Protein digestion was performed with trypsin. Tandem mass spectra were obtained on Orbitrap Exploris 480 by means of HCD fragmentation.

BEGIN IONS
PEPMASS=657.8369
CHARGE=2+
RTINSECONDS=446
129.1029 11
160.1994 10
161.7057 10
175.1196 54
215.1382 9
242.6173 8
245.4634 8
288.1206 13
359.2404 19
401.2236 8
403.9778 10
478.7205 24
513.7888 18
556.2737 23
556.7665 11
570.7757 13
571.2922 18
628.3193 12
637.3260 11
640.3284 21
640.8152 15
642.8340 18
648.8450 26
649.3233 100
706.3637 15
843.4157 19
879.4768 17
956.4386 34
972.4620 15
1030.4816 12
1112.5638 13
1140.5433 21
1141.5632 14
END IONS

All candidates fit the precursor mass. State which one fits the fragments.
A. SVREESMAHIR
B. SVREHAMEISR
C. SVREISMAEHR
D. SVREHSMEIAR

SVREHSMEIAR, choice D. Matching b and y ions: 5 for A, 6 for B, 5 for C and 9 for D.

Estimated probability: 99%
Matched peaks: 175.12 y1 | 359.24 y3 | 478.72 b8++ | 556.27 y9-NH3++ | 570.78 b10++ | 649.32 prec-NH3++ | 706.36 y6 | 843.42 y7 | 956.44 b8 | 972.46 y8 | 1140.54 b10